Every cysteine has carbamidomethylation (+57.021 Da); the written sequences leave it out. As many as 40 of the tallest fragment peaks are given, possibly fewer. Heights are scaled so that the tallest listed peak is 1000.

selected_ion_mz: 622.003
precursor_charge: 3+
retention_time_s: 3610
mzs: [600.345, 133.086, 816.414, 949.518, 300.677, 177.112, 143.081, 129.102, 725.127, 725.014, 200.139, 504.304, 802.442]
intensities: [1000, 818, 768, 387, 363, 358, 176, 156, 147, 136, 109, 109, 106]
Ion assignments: {"600.345": "y(5)", "300.677": "y(5)^2+", "816.414": "y(7)", "143.081": "b(2)", "802.442": "b(8)", "949.518": "b(9)"}
Assignment: AAVDGKLFFVSEPQSIR [good]
Elemental formula: C85H134N22O25 | Intensity explained: 60% | Cleavages seen: 5 of 16 | From protein: Titin (Ttn, A2ASS6) | Residues: 9336-9352 | Protein's organism: Mus musculus

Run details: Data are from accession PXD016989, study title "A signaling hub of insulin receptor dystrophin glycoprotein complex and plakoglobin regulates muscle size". Biological source: Mus musculus. Experimental condition: extract: anion exchange (Resource Q) protein complex fraction, SDS-PAGE lane in-gel digest. The digest was prepared with trypsin. Which instrument and fragmentation? Q Exactive and HCD.